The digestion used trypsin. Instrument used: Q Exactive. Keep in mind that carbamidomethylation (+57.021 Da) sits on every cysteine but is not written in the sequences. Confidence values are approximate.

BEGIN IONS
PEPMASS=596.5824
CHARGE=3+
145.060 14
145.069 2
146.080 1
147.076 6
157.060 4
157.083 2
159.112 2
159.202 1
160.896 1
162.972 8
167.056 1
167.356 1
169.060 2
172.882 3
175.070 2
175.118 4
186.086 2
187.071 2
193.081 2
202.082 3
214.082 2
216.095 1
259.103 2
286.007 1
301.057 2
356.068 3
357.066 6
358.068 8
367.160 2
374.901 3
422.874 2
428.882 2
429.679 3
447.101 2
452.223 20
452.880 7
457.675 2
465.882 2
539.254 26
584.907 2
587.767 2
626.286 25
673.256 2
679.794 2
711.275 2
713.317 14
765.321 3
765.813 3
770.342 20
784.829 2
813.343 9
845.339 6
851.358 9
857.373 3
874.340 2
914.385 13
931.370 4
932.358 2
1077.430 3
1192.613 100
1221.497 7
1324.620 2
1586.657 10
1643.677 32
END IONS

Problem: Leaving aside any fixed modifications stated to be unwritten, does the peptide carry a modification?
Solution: No modification to report.

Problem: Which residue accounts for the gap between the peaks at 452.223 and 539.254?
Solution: Gap 87.031: serine (S), residue mass 87.032.

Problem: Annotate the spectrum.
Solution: 175.118 y1 +R | 452.223 y4 +GGY | 539.254 y5 +S | 626.286 y6 +S | 713.317 y7 +S | 770.342 y8 +G | 857.373 y9 +S | 914.385 y10 +G | 1221.497 y13 +GSY | 679.794 y14++ +H | 765.321 y17++ +GGG | 1586.657 y18 +G | 1643.677 y19 +G | 145.060 b2 +SG | 202.082 b3 +G | 259.103 b4 +G | 711.275 b10 | 874.340 b11 +Y | 931.370 b12 +G | 784.829 y18-H2O++ | 813.343 y19-H2O++ | 147.076 int. SS-CO | 157.060 int. SS-H2O | 175.070 int. SS

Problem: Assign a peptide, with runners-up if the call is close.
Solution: SGGGGGGHGSYGSGSSSGGYR (very strong, 99%)